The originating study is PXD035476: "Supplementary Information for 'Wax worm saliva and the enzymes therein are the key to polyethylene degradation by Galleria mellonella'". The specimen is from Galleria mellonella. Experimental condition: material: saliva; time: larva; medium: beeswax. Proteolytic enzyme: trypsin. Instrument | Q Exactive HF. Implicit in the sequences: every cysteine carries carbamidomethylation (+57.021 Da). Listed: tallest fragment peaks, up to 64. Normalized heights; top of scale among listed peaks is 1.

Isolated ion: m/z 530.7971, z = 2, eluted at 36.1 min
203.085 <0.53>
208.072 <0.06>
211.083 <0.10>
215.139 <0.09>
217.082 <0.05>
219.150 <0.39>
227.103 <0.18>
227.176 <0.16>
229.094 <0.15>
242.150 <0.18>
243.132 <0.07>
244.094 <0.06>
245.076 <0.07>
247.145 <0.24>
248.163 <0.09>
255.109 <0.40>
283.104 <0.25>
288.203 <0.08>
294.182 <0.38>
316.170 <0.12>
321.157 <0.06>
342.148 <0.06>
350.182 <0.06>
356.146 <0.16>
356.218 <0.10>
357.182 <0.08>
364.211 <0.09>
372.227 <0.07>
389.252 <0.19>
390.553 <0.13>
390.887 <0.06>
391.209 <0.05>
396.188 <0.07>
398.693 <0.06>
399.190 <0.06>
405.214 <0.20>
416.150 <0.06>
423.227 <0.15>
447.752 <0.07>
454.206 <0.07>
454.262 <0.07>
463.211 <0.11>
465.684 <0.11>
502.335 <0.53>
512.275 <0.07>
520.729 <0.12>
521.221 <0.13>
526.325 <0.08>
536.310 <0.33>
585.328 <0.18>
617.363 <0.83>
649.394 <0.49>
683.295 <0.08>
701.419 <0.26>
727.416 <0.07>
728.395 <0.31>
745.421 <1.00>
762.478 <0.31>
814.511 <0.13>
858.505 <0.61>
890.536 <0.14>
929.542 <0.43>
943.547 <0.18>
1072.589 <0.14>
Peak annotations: 203.09 is b2; 288.20 is y2; 316.17 is b3; 364.21 is y6-H2O²⁺; 372.23 is y3-NH3; 389.25 is y3; 502.34 is y4; 617.36 is y5; 727.42 is y6-H2O; 728.40 is y6-NH3; 745.42 is y6; 858.51 is y7; 929.54 is y8
Best hit: MALQDITIR (99%)
Molecular formula: C45H81N13O14S; Precursor error: +4.7 ppm; Intensity explained: 40%; Bonds covered: 7 of 8; Termini: one end was not made by the enzyme; Residues whose order the peaks leave open: I8-R9